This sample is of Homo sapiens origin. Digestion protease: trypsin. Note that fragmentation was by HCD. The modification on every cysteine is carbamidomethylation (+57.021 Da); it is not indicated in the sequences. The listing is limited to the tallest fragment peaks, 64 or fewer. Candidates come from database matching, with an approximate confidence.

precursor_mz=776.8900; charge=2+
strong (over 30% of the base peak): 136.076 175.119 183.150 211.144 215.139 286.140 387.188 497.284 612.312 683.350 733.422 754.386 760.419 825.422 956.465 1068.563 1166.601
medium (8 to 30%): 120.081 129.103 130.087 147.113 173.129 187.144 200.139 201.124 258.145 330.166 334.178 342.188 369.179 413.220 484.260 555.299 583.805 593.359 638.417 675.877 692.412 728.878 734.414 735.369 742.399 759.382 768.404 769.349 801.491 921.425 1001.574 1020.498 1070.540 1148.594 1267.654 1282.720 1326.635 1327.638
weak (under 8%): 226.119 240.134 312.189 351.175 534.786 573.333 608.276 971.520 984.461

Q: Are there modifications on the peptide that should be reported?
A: Yes. Mods: deamidation on N11.

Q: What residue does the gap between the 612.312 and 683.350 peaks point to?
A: The gap is 71.038, which matches alanine (A), residue mass 71.037.

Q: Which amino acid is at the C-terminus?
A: Residue: lysine (K).

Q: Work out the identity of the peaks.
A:
147.113: y1
497.284: y5
612.312: y6
683.350: y7
754.386: y8
825.422: y9
413.220: y9++
956.465: y10
1166.601: y12
583.805: y12++
1267.654: y13
286.140: b3
387.188: b4
129.103: y1-H2O
130.087: y1-NH3
369.179: b4-H2O
258.145: a3
183.150: int PL-CO
187.144: int IT-CO
211.144: int PL
215.139: int IT
330.166: int DIT
342.188: int PLM
484.260: int PLMAA
555.299: int PLMAAA

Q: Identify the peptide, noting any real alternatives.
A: GDITPLMAAAN(deam)GGHVK [0.99]

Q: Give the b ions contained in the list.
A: b3 and b4.